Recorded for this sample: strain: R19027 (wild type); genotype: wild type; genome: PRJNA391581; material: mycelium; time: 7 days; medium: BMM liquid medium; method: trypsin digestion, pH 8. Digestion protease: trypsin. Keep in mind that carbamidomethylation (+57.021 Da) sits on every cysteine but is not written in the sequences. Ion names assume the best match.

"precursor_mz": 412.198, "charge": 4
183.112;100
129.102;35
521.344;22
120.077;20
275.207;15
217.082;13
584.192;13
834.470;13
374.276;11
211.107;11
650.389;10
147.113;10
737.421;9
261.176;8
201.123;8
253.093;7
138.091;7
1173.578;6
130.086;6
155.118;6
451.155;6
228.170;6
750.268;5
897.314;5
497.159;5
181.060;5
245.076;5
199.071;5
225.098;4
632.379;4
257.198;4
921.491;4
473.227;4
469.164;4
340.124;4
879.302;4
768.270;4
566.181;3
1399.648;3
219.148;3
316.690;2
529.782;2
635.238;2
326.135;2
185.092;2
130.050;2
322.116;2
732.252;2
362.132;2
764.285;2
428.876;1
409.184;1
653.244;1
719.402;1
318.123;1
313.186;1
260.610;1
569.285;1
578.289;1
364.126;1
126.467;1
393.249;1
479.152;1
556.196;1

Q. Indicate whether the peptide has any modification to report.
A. No modifications to list.

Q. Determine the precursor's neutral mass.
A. Computed: 1644.763 Da. Method: (m/z − 1.00728) × 4.

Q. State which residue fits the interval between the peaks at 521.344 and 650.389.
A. The spacing comes out at 129.045. That corresponds to glutamate (E), residue mass 129.043.

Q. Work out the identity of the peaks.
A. 147.113: y1+; 275.207: y2+; 374.276: y3+; 521.344: y4+; 261.176: y4++; 650.389: y5+; 737.421: y6+; 834.470: y7+; 921.491: y8+; 529.782: y9++; 1173.578: y10+; 473.227: y12+++; 129.102: y1-H2O+; 130.086: y1-NH3+; 257.198: y2-H2O+; 632.379: y5-H2O+; 316.690: y5-H2O++; 719.402: y6-H2O+; 578.289: y10-H2O++; 1399.648: y12-H2O+; 211.107: b2-H2O+; 326.135: b3-H2O+; 201.123: a2+; 322.116: internal DHS-H2O; 340.124: internal DHS; 409.184: internal HSPS; 469.164: internal EDHS; 497.159: internal DEDH

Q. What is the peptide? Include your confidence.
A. EVDEDHSPSEFVKK
Confidence: almost certain, 99%

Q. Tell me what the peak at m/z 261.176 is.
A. The peak at m/z 261.176 belongs to y4++, i.e. the last 4 residues (FVKK), charge 2+.